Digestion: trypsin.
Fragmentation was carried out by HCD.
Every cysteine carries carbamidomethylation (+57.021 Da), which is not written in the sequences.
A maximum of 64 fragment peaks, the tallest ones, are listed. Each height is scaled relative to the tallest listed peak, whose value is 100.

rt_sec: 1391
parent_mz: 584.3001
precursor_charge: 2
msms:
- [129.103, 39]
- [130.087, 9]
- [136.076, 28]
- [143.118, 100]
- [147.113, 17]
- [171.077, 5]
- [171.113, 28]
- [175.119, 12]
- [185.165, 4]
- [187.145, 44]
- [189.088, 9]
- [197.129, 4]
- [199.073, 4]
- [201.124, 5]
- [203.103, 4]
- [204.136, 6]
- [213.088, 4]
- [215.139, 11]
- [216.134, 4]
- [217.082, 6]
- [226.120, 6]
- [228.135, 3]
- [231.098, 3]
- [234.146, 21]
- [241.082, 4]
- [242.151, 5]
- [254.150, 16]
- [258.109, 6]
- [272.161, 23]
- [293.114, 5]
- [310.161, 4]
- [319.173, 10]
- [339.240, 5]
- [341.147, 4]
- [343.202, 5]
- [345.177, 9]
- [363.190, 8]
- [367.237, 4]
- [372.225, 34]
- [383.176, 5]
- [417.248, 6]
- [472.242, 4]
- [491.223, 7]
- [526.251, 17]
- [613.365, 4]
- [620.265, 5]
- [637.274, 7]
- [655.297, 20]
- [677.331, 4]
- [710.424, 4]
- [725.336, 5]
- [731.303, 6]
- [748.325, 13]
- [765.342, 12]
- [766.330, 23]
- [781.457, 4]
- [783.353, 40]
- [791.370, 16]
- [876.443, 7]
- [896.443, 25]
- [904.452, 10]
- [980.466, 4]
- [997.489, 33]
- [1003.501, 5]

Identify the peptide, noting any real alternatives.
GITLQEYESK
Probability correct: 0.99
Competing matches: none found

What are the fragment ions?
129.103 y1-H2O+, 130.087 y1-NH3+, 136.076 imm(Y), 143.118 a2+, 147.113 y1+, 171.113 b2+, 187.145 int. IT-CO, 189.088 int. ES-CO, 197.129 int. IT-H2O, 199.073 int. ES-H2O, 215.139 int. IT, 216.134 y2-H2O+, 217.082 int. ES, 234.146 y2+, 242.151 int. LQ, 254.150 b3-H2O+, 258.109 int. QE, 272.161 b3+, 293.114 int. EY, 345.177 y3-H2O+, 363.190 y3+, 367.237 b4-H2O+, 383.176 y6-H2O++, 472.242 int. TLQE, 526.251 y4+, 637.274 y5-H2O+, 655.297 y5+, 765.342 y6-H2O+, 766.330 y6-NH3+, 783.353 y6+, 896.443 y7+, 980.466 y8-NH3+, 997.489 y8+

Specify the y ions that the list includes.
y1, y2, y3, y4, y5, y6, y7 and y8.

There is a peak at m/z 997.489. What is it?
Ion y8+ is the peak at m/z 997.489: the last 8 residues (TLQEYESK), charge 1+.